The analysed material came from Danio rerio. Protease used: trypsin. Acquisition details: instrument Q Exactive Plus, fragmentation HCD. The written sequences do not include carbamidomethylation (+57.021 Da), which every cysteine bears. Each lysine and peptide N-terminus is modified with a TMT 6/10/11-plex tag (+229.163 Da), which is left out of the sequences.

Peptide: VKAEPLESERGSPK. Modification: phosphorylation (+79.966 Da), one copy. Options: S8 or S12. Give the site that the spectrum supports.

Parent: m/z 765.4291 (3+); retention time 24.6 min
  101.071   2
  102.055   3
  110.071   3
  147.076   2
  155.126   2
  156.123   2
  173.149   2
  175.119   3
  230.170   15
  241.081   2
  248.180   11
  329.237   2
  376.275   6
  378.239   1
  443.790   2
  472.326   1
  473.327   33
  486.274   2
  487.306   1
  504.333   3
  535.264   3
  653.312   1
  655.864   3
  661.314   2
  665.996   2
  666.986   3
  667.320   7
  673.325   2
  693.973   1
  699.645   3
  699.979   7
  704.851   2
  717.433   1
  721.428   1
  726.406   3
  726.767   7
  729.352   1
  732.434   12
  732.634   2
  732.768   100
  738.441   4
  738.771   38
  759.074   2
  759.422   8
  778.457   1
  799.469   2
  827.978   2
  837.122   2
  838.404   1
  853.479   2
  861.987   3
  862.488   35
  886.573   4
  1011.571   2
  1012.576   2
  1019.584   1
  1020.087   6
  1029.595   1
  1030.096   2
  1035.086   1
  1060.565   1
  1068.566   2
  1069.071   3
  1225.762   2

A modification at S12 accounts for b10^2 at 799.469 and b11^2 at 827.978, whereas one at S8 does not. The modification is placed on S12, which gives VKAEPLESERGS[Phospho]PK.

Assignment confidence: secure
Annotation:
102.055 → imm. E
230.170 → intact tag
329.237 → b1
376.275 → y1
378.239 → y5-98^2
443.790 → b4^2
473.327 → y2
486.274 → y7-98^2
535.264 → y7^2
655.864 → y10-98^2
704.851 → y10^2
732.768 → prec-98^3
759.422 → prec-18^3
799.469 → b10^2
827.978 → b11^2
862.488 → b12-98^2
886.573 → b4
1225.762 → b7